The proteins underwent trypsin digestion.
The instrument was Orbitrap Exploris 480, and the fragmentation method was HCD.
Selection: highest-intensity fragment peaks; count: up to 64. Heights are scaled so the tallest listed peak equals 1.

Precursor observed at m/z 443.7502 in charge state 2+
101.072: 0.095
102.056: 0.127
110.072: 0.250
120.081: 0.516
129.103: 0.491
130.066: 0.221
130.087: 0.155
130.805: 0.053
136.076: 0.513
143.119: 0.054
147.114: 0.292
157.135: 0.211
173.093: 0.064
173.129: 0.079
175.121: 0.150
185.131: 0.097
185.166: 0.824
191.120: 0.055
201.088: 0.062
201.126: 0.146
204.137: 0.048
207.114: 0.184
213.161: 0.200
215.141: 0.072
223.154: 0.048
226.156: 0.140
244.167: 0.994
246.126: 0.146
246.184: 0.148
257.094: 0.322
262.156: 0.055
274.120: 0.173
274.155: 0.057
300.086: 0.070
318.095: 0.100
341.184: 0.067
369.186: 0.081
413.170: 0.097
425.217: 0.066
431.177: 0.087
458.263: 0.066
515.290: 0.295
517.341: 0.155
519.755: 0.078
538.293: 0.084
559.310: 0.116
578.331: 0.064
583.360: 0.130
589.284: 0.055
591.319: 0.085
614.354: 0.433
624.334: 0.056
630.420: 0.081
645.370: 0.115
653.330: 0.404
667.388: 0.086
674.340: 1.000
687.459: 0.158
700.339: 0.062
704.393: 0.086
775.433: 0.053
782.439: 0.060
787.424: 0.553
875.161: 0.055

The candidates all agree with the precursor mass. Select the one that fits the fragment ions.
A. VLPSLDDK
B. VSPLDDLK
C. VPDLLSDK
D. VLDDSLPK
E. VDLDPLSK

The answer is D.

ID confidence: 99%
Labelled peaks: y1-H2O at 129.103, y1-NH3 at 130.087, y1 at 147.114, a2 at 185.166, b2 at 213.161, y2-H2O at 226.156, y2 at 244.167, int(DDS-H2O) at 300.086, int(DDS) at 318.095, int(LDDS) at 431.177, y5 at 559.310, y6 at 674.340, y7 at 787.424